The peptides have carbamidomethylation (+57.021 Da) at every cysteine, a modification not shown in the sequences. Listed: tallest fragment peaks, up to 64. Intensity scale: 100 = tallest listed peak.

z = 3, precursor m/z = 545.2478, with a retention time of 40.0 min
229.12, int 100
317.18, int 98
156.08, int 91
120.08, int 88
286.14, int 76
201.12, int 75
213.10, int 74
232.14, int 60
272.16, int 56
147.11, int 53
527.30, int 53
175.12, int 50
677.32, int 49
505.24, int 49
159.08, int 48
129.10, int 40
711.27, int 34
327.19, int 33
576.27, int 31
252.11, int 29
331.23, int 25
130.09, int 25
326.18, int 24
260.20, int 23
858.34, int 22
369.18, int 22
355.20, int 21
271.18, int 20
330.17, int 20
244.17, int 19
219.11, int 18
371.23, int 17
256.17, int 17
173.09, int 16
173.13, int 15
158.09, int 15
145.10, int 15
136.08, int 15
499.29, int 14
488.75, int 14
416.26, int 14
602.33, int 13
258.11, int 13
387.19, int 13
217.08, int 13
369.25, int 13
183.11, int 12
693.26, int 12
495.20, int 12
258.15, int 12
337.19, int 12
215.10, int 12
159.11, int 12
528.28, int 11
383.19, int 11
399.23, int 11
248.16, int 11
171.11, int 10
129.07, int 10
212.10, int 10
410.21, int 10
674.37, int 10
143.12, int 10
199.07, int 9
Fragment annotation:
m/z 175.12: y1
m/z 232.14: y2
m/z 505.24: y5
m/z 576.27: y6
m/z 677.32: y7
m/z 252.11: b2
m/z 495.20: b4
m/z 711.27: b6
m/z 858.34: b7
m/z 158.09: y1-NH3
m/z 693.26: b6-H2O
m/z 272.16: VTA internal
m/z 120.08: F immonium
Leading candidate: NHNESEFVTAGTDGR 0.99
Monoisotopic mass: 1632.7128 Da
Intensity explained: 28%
Bonds covered: 9 of 14
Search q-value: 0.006
Protein match: U3 small nucleolar RNA-associated protein 13 C-terminal domain-containing protein (CELE_Y53C12B.1, O18215)
Protein's organism: Caenorhabditis elegans
Order not shown by the fragments: N1-H2, N3-E4, S5-E6, G11-D13

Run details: Species in the dataset: Caenorhabditis elegans and Homo sapiens. Proteolysis: trypsin. Instrument: Q Exactive HF; fragmentation: HCD.